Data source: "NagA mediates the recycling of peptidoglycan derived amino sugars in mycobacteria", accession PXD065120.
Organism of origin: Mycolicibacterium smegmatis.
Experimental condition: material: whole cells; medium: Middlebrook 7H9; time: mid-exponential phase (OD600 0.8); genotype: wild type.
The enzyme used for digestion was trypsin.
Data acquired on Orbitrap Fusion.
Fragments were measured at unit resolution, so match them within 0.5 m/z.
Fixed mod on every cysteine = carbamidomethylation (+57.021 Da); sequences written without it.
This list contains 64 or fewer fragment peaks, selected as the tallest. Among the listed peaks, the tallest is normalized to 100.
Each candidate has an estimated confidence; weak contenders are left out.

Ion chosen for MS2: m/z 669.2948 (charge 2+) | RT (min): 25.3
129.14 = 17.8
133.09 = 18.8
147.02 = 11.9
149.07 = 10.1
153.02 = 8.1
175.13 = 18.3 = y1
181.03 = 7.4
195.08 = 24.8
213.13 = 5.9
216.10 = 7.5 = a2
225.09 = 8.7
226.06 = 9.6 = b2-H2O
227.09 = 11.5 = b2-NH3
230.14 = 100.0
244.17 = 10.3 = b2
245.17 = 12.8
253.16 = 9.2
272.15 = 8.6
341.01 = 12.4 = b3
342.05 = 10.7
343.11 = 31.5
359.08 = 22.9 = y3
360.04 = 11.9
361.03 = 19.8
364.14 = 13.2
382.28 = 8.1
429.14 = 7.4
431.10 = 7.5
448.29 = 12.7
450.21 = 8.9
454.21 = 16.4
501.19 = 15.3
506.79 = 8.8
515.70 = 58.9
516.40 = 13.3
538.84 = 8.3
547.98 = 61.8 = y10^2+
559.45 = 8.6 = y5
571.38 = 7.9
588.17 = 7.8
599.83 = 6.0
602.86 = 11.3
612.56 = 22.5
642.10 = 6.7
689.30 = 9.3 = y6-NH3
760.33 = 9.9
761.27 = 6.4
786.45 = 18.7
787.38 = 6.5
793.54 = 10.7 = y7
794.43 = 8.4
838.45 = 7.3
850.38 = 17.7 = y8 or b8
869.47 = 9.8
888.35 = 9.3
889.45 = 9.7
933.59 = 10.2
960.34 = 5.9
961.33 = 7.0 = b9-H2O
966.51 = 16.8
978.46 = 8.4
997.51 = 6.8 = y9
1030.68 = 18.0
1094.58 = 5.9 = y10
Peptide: DQPM[+15.9949]GSM[+15.9949]AEALR (confidence 0.99)
Modified residues: oxidation on M4 and oxidation on M7 | Chemical formula: C52H88N16O21S2 | Error: -0.1 ppm | Explained intensity: 24% | Precursor neutral mass: 1336.575 Da | Residues whose order the peaks leave open: D1-Q2, M4-G5, S6-M7, A8-E9, A10-L11